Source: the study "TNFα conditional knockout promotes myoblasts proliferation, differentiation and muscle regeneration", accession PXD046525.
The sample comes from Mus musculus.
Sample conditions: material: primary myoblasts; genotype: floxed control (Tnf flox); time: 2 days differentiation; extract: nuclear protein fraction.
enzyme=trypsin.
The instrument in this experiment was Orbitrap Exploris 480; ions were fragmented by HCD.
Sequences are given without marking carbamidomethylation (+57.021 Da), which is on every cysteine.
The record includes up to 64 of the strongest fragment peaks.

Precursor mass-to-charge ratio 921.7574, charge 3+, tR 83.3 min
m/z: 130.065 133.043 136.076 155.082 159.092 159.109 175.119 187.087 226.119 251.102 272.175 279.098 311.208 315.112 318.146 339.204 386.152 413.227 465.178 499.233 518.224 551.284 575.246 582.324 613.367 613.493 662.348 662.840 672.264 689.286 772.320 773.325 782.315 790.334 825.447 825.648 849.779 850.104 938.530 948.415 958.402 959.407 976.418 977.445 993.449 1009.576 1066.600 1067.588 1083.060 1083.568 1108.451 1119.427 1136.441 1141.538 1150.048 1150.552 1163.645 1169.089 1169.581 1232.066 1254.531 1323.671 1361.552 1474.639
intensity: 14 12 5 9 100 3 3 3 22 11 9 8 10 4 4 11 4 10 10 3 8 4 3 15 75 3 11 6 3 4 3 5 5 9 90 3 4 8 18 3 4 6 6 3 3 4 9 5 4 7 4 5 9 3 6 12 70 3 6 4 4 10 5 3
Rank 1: DYWPGYAEGNTWCPGALPDPEIVR (prob. 99%)
Modifications: only the fixed ones; Molecular formula: C126H175N31O38S; Precursor mass error: +2.5 ppm; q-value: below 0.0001; Protein match: Nebulin-related-anchoring protein (Nrap, Q80XB4); Position in protein: 120-143
Peak assignments: 133.043 immonium C(cam); 136.076 immonium Y; 155.082 internal PG; 159.092 immonium W; 175.119 y(1); 226.119 internal PGA; 251.102 a(2); 279.098 b(2); 315.112 internal CPG; 318.146 internal PGY; 339.204 internal PGAL; 386.152 internal CPGA; 413.227 y(7)++; 465.178 b(3); 518.224 internal PGYAE; 551.284 internal PGALPD; 575.246 internal PGYAEG; 582.324 y(11)++; 613.367 y(5); 662.348 y(12)++; 782.315 b(6); 825.447 y(7); 938.530 y(8); 1009.576 y(9); 1066.600 y(10); 1136.441 b(10)-NH3; 1141.538 y(21)-NH3++; 1150.048 y(21)++; 1150.552 y(21)++ isotope; 1163.645 y(11); 1323.671 y(12)